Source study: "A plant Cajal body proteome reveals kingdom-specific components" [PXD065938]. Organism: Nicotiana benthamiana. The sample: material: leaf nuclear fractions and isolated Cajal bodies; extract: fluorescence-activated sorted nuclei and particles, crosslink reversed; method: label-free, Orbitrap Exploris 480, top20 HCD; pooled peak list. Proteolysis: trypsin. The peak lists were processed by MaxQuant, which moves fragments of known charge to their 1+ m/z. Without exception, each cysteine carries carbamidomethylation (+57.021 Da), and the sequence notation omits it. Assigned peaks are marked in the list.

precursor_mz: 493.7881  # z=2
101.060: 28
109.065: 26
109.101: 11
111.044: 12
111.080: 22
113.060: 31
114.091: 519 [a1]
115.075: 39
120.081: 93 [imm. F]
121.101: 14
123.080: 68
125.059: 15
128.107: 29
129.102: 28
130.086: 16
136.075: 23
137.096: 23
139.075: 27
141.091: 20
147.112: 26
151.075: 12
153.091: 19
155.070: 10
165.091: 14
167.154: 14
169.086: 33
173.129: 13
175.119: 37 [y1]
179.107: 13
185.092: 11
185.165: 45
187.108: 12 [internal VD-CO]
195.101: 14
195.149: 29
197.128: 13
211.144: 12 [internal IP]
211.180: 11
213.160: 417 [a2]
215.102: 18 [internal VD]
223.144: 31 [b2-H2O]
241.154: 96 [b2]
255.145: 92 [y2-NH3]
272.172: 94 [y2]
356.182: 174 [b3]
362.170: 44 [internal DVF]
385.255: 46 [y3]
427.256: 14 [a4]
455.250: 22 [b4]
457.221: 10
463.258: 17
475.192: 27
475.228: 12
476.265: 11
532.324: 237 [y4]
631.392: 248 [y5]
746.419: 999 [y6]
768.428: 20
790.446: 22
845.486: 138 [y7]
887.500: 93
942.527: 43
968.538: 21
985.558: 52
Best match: (ac)-VVDVFIPR
How sure: 85%
Could also be: none
Mods: acetylation on the N-terminus
Molecular formula: C47H75N11O12
Monoisotopic mass: 985.5597 Da
Precursor mass error: +2.0 ppm
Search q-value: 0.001